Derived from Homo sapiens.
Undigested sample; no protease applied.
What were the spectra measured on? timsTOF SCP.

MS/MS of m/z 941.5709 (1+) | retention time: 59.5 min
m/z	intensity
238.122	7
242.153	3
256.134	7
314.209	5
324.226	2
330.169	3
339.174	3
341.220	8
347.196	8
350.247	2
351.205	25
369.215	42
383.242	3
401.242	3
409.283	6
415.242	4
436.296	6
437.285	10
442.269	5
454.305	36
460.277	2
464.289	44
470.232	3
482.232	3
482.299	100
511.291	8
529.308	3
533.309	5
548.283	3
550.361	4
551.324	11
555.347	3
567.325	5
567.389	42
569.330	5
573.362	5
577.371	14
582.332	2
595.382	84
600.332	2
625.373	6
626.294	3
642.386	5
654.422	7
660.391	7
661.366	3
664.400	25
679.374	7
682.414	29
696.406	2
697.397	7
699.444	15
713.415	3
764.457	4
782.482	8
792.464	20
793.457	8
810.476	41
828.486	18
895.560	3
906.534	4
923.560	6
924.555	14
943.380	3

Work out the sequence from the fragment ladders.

A precursor at m/z 941.5709 with charge 1+ means a neutral mass of 940.564 Da.

y series, read from the C-terminus, starting from water plus a proton (19.018):
y? 347.196: +328.178 = a gap of unknown composition
y? 460.277: +113.081 = L/I
y? 573.362: +113.085 = L/I
y? 660.391: +87.029 = S
y? 828.486: +168.095 = a gap that could be A + P
Interval from the last y ion to the full peptide (MH+): 113.08 = L/I

b series, N-terminal end first, starting from the mass of a proton (1.007):
b? 369.215: +368.208 = a gap of unknown composition
b? 482.299: +113.084 = L/I
b? 595.382: +113.083 = L/I
b? 682.414: +87.032 = S
b? 810.476: +128.062 = Q
MH+ - H2O - last b ion: 113.08 = L/I

That gives L<168.095>SLLSQL; these steps do not settle the rest. I and L are not distinguished.

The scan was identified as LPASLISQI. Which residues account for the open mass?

168.095 Da is PA, whose residues add up to 168.090.
The whole peptide comes to 940.559 Da, against 940.564 measured.

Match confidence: strong, 95%
Fragment matches:
482.299 b5
595.382 b6
464.289 b5-18
369.215 b4
567.389 a6
810.476 b8
454.305 a5
682.414 b7
664.400 b7-18
351.205 b4-18
792.464 b8-18
828.486 y8
577.371 b6-18
924.555 p-17
782.482 a8
341.220 a4
347.196 y3
793.457 b8-17
654.422 a7
660.391 y6
256.134 PAS internal
238.122 PAS-18 internal
923.560 p-18
573.362 y5
642.386 y6-18
442.269 y4-18
314.209 SLI internal
569.330 PASLIS internal
401.242 SLIS internal
713.415 y7-18
555.347 y5-18
242.153 y2-18
460.277 y4